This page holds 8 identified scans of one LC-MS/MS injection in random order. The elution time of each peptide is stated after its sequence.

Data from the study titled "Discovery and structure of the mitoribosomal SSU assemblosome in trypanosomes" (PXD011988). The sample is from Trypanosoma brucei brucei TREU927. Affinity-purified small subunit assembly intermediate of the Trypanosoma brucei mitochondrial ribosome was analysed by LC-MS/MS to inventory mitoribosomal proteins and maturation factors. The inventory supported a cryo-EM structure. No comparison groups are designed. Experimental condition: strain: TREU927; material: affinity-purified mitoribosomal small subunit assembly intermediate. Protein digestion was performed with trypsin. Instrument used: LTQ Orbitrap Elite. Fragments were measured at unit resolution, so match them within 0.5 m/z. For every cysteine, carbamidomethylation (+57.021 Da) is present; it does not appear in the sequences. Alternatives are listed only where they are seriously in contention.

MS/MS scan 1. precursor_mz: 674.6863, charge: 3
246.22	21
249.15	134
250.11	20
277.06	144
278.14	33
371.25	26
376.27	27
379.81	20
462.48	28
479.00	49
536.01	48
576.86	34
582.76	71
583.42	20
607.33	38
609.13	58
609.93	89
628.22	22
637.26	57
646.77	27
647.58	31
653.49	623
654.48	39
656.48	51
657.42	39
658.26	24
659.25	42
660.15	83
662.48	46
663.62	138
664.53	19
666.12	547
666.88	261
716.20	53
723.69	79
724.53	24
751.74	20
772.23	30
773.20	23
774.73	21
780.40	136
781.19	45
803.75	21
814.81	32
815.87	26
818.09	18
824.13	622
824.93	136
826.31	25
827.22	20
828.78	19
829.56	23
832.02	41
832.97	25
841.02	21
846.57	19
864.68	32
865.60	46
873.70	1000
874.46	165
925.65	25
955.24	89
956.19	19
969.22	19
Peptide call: LYVSNDIFNPTHVYLAR (0.99)
Identified fragments: y2 (246.22) | y8++ (479.00) | y9++ (536.01) | y11++ (666.12) | y13++ (780.40) | y14++ (824.13) | y15++ (873.70) | y16++ (955.24) | b2 (277.06) | b3 (376.27) | a2 (249.15)
Retention time: 53.0 min

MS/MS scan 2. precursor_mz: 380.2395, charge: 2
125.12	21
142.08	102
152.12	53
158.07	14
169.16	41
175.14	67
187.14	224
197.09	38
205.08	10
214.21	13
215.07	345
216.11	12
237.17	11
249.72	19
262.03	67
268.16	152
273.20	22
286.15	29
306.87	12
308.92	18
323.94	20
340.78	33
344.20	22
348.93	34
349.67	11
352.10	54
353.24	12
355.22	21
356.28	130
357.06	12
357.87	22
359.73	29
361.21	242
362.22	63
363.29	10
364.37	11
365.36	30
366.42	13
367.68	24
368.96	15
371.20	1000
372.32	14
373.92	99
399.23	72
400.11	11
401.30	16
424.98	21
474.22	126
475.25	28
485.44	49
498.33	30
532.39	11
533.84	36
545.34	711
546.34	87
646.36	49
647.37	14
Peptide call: LTAIVSR (0.99)
Identified fragments: y1 (175.14) | y2 (262.03) | y3 (361.21) | y4 (474.22) | y5 (545.34) | y5++ (273.20) | y6 (646.36) | b2 (215.07) | b3 (286.15) | b4 (399.23) | b5 (498.33) | y3-NH3 (344.20) | b2-H2O (197.09) | b3-H2O (268.16) | a2 (187.14) | prec-H2O++ (371.20) | y3 isotope (362.22) | b4 isotope (400.11) | y4 isotope (475.25) | y5 isotope (546.34) | y6 isotope (647.37)
Retention time: 10.0 min

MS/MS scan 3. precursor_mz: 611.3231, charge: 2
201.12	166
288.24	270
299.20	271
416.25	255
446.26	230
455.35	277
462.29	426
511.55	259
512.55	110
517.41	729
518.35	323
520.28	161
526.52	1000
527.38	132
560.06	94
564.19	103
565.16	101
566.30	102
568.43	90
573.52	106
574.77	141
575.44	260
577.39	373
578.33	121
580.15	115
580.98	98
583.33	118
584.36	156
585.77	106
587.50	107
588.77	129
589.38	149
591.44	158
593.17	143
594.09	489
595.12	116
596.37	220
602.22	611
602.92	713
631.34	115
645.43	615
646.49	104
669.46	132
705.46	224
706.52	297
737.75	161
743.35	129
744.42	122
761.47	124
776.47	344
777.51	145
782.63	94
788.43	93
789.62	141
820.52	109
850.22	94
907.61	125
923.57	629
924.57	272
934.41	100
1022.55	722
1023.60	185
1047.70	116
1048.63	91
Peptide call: GLQFMQTQLR (0.99)
Identified fragments: y2 (288.24) | y3 (416.25) | y4 (517.41) | y5 (645.43) | y6 (776.47) | y7 (923.57) | y7++ (462.29) | y8++ (526.52) | b3 (299.20) | b4 (446.26) | b5 (577.39) | b6 (705.46) | b8 (934.41) | b9 (1047.70) | b7-H2O (788.43) | prec-H2O++ (602.22) | y4 isotope (518.35) | b5 isotope (578.33) | y5 isotope (646.49) | y6 isotope (777.51) | y7 isotope (924.57) | b9 isotope (1048.63)
Retention time: 36.7 min

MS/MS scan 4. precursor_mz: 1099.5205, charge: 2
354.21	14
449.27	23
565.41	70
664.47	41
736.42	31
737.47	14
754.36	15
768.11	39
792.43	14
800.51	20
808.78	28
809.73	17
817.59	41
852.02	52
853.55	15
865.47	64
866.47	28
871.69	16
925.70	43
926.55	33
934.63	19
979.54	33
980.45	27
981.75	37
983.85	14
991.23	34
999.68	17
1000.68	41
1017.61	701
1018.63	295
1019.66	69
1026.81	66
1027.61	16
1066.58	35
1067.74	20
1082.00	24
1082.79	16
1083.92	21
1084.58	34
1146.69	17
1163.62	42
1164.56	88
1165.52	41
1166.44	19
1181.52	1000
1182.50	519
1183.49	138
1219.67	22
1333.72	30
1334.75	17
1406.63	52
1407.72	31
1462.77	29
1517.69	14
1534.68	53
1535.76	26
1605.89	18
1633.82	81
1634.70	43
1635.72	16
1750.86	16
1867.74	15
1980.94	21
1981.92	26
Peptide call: RYEASEENSDPQQVSFLAK (0.99)
Identified fragments: y5 (565.41) | y6 (664.47) | y9 (1017.61) | y11 (1219.67) | y12 (1333.72) | y13 (1462.77) | b3 (449.27) | b6 (736.42) | b7 (865.47) | b8 (979.54) | b9 (1066.58) | b10 (1181.52) | b12 (1406.63) | b13 (1534.68) | b14 (1633.82) | b14++ (817.59) | b17 (1980.94) | y9-NH3 (1000.68) | b10-H2O (1163.62) | b10-NH3 (1164.56) | b13-NH3 (1517.69) | b6 isotope (737.47) | b7 isotope (866.47) | y9 isotope (1018.63) | b9 isotope (1067.74) | b10-NH3 isotope (1165.52) | b10 isotope (1182.50) | y12 isotope (1334.75) | b12 isotope (1407.72) | b13 isotope (1535.76) | b14 isotope (1634.70) | b17 isotope (1981.92)
Retention time: 25.8 min

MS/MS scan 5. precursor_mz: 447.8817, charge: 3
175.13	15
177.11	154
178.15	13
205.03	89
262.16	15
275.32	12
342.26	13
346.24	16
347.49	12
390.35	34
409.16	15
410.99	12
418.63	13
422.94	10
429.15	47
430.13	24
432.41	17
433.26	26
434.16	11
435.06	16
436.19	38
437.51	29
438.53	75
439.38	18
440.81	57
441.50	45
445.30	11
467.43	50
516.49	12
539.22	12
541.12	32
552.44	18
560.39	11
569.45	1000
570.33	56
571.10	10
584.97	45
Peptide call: GFGFIEDDADKK (0.99)
Identified fragments: y3 (390.35) | y8++ (467.43) | y10++ (569.45) | b2 (205.03) | a2 (177.11)
Retention time: 25.4 min

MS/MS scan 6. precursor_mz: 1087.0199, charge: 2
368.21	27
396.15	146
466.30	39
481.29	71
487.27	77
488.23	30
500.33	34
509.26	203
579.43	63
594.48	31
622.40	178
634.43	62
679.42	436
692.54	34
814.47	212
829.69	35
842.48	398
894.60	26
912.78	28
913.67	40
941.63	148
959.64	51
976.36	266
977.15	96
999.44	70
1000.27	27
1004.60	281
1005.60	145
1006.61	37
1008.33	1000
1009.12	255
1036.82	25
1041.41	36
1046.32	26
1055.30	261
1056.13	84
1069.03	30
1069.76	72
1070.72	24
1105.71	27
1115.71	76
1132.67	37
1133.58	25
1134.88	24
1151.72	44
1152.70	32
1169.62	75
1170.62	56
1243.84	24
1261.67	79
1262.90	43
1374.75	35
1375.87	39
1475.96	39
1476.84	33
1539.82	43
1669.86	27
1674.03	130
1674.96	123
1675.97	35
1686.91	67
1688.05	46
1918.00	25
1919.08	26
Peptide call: TGPPM(ox)PTTLEQPSGEFPWGK (0.99)
Identified fragments: y4 (487.27) | y5 (634.43) | y9 (1004.60) | y10 (1132.67) | y11 (1261.67) | y12 (1374.75) | y15 (1674.03) | y17 (1918.00) | y17++ (959.64) | y18++ (1008.33) | y19++ (1036.82) | b5 (500.33) | b11 (1169.62) | b15 (1539.82) | b16 (1686.91) | y11-H2O++ (622.40) | b6-H2O (579.43) | b9-H2O (894.60) | b11-H2O (1151.72) | b16-NH3 (1669.86) | y4 isotope (488.23) | y9 isotope (1005.60) | y10 isotope (1133.58) | b11 isotope (1170.62) | y15 isotope (1674.96) | b16 isotope (1688.05) | y17 isotope (1919.08)
Retention time: 49.9 min

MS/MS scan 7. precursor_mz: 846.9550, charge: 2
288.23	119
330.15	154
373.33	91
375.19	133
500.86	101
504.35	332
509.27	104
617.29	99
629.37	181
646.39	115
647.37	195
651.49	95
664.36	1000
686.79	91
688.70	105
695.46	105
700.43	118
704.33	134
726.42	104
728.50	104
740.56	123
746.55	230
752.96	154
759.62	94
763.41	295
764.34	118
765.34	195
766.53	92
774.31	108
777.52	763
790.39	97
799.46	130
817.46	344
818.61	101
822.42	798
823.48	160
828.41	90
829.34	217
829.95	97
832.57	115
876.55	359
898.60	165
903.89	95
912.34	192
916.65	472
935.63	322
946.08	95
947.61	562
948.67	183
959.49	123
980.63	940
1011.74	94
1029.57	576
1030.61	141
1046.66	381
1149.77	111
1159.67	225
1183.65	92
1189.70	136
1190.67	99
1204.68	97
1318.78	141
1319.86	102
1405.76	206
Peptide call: EAVSFLVAVLCESIR (0.99)
Identified fragments: y2 (288.23) | y3 (375.19) | y4 (504.35) | y5 (664.36) | y6 (777.52) | y7 (876.55) | y8 (947.61) | y9 (1046.66) | y10 (1159.67) | b6 (647.37) | b7 (746.55) | b8 (817.46) | b9 (916.65) | b10 (1029.57) | b11 (1189.70) | b12 (1318.78) | b13 (1405.76) | y5-H2O (646.39) | b6-H2O (629.37) | b7-H2O (728.50) | b8-H2O (799.46) | b9-H2O (898.60) | b10-H2O (1011.74) | b8 isotope (818.61) | y8 isotope (948.67) | b10 isotope (1030.61) | b11 isotope (1190.67) | b12 isotope (1319.86)
Retention time: 89.5 min

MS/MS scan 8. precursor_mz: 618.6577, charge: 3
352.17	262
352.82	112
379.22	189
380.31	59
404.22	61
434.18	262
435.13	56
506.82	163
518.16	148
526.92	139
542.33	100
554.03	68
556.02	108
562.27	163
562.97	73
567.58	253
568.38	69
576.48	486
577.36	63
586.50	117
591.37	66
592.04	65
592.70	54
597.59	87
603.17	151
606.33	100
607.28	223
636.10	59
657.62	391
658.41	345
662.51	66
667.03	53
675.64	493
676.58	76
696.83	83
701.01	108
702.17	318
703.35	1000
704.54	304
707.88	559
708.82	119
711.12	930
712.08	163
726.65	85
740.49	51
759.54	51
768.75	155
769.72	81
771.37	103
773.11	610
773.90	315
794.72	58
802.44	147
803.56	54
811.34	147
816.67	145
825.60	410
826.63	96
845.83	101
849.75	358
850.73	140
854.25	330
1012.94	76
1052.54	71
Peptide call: FGNDPVLHTAVPTMLGGK (0.99)
Identified fragments: y6 (606.33) | y7 (703.35) | y7++ (352.17) | y8 (802.44) | y13++ (662.51) | y14++ (711.12) | y15++ (768.75) | y16++ (825.60) | b4 (434.18) | b10 (1052.54) | b10++ (526.92) | b11++ (576.48) | b13++ (675.64) | y15-H2O++ (759.54) | y17++ or b17++ (854.25) | b4 isotope (435.13) | y7 isotope (704.54) | y8 isotope (803.56)
Retention time: 41.7 min